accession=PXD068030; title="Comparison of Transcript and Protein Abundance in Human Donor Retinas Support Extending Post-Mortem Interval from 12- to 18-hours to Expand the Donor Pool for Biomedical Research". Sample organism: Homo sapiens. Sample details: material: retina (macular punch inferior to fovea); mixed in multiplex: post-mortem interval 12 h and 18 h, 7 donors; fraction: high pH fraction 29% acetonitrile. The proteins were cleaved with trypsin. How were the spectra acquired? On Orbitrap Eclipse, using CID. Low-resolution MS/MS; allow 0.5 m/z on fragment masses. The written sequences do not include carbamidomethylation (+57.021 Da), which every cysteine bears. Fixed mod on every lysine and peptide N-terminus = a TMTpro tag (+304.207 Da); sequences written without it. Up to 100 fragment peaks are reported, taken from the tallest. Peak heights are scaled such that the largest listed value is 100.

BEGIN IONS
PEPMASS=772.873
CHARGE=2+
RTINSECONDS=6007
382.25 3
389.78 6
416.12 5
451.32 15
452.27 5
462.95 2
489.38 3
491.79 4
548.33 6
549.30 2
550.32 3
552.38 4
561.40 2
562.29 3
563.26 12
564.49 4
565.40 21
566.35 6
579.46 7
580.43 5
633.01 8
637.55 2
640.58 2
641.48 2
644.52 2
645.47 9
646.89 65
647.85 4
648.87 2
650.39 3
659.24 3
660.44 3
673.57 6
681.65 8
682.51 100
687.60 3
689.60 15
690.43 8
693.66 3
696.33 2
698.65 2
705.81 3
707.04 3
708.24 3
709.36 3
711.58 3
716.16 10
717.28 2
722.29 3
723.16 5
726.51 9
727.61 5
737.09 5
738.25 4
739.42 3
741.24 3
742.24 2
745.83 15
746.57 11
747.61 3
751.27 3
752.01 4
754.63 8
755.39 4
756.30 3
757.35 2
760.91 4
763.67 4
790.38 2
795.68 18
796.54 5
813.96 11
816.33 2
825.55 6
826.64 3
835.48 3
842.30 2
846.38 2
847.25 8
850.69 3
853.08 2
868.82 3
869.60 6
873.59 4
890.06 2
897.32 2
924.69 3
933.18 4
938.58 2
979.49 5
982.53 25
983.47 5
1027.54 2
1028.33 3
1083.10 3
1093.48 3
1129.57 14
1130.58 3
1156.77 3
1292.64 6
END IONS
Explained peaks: 416.12 is y3 +YAY | 563.26 is y4 +F | 979.49 is y8 | 1093.48 is y9 +N | 835.48 is b5 | 982.53 is b6 +F | 1129.57 is b7 +F | 1292.64 is b8 +Y | 548.33 is b2-H2O | 645.47 is b3-H2O | 983.47 is b6 isotope | 1130.58 is b7 isotope
Proposed sequence: FNPDGFFYAY, high, 85%
Theoretical neutral mass: 1543.7308 Da
Share of listed intensity explained: 15%
Bonds covered: 6 of 9
Observed mass: 1543.731 Da